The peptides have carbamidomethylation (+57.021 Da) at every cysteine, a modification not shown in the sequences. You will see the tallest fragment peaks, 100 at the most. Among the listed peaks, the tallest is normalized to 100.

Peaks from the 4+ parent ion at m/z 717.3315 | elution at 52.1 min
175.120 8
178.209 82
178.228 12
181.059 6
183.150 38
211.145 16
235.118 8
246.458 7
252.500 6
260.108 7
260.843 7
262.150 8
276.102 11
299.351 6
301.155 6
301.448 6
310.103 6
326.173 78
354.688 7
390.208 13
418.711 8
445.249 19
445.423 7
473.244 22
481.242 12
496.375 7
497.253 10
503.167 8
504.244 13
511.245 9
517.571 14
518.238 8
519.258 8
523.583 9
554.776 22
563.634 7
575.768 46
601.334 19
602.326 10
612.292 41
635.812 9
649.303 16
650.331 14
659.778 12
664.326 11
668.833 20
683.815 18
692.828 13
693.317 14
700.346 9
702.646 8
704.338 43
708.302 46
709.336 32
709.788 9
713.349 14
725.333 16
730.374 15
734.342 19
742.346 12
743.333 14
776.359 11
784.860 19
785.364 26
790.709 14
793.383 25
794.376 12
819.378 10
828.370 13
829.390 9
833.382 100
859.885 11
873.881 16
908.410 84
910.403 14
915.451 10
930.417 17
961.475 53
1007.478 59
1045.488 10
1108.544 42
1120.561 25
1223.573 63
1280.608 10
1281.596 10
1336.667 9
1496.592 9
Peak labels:
- y5, 664.326
- y6 +E, 793.383
- y7 +D, 908.410
- y8 +V, 1007.478
- y8(2+), 504.244
- y9 +L, 1120.561
- y10 +C, 1280.608
- y13(2+) +STT, 785.364
- b6, 650.331
- b8(2+) +GE, 418.711
- b10(2+) +GQ, 511.245
- b11(2+) +E, 575.768
- b12(2+) +F, 649.303
- b13(2+) +S, 692.828
- b14(2+) +T, 743.333
- b16(2+) +TC, 873.881
- b17(2+) +L, 930.417
- y6-17, 776.359
- b8-17, 819.378
- b13-18(2+), 683.815
- b14-18(2+), 734.342
- b15-18(2+), 784.860
- int(DEEE), 503.167
Sequence: ADVRAHGEGQEFSTTCLVDEEEMKK [99%]
Precursor error: +2.1 ppm | Matched intensity: 29% | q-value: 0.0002 | Measured neutral mass: 2865.297 Da | Order not shown by the fragments: A1-H6, G7-E8, G9-Q10, E21-K25

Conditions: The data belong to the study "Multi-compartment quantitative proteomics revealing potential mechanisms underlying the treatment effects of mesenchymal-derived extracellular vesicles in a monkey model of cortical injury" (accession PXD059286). Species: Macaca mulatta. Conditions of this sample: material: depleted plasma; health: cortical injury of primary motor cortex; time: 14 days after injury (before second infusion). Proteins were cut into peptides with trypsin. Acquisition: HCD on Orbitrap Fusion Lumos.